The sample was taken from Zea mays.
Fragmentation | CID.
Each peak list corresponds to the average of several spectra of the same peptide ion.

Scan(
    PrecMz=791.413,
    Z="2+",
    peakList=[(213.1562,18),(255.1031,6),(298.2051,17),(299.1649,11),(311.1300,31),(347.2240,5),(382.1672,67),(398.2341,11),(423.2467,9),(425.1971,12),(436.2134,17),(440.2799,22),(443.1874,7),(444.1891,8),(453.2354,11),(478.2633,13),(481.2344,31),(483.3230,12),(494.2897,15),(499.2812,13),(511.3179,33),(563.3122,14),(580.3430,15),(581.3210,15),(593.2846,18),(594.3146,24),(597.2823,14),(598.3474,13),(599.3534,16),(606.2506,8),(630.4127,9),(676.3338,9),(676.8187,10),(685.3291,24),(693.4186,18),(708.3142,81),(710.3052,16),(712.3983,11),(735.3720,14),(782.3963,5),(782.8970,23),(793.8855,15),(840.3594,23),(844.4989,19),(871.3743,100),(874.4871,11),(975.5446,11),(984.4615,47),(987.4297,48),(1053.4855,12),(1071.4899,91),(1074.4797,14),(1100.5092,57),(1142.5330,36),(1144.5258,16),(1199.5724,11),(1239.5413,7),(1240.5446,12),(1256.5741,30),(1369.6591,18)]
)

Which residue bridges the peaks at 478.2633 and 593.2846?
Gap 115.0213: aspartate (D), residue mass 115.0269.

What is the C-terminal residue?
K = lysine.

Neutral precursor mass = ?
The expression (m/z − 1.00728) × 2 evaluates to 1580.811 Da.

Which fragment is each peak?
871.37 [y7]; 1071.49 [y9]; 708.31 [y6]; 984.46 [y8]; 1142.53 [y10]; 511.32 [b5]; 1256.57 [y11]; 685.33 [y12 2+]; 782.90 [p-NH3 2+]; 440.28 [b4]; 1369.66 [y12]; 593.28 [y5]; 693.42 [b7-H2O]; 213.16 [b2]; 581.32 [b6-NH3]; 580.34 [b6-H2O]; 494.29 [b5-NH3]; 598.35 [b6]; 478.26 [y4]; 1053.49 [y9-H2O]; 483.32 [a5]; 874.49 [b8]; 299.16 [internal-LNA]; 398.23 [internal-VLNA]; 676.82 [y12-NH3 2+]; 423.25 [b4-NH3]; 676.33 [y12-H2O 2+]; 1239.54 [y11-NH3]; 347.22 [y3]; 782.40 [p-H2O 2+]

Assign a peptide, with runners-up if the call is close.
LVLNASLYN(+0.98)DMSLK
Estimated probability: 99%

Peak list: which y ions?
y3, y4, y5, y6, y7, y8, y9, y10, y11 and y12.

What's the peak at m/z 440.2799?
Peak m/z 440.2799 -> b4: the first 4 residues (LVLN), charge 1+.